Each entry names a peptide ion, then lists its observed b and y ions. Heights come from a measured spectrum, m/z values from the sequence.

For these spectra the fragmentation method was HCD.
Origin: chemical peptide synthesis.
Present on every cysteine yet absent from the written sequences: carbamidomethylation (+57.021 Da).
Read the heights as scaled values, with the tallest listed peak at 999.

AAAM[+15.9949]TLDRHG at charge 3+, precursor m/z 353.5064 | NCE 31
143.08 460 b2
213.10 160 y2
214.12 30 b3
299.16 70 y5 2+
349.68 160 y6 2+
369.20 330 y3
423.20 240 y7 2+
458.72 210 y8 2+
484.23 519 y4
494.24 70 y9 2+
597.31 549 y5
698.36 999 y6
845.39 70 y7

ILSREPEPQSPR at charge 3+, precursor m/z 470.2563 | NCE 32
175.12 30 y1
227.18 60 b2
272.17 30 y2
292.66 200 y5 2+
359.20 100 y3
413.23 10 b7 2+
470.23 70 y8 2+
470.31 10 b4
487.26 120 y4
548.28 20 y9 2+
584.32 519 y5
591.80 999 y10 2+
648.34 639 y11 2+
713.36 50 y6
810.41 70 y7
825.45 150 b7
939.45 20 y8

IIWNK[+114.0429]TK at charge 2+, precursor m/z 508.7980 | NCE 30
147.11 20 y1
227.18 150 b2
248.16 30 y2
395.71 60 y5 2+
452.26 60 y6 2+
490.30 90 y3
604.34 200 y4
790.42 999 y5
903.50 130 y6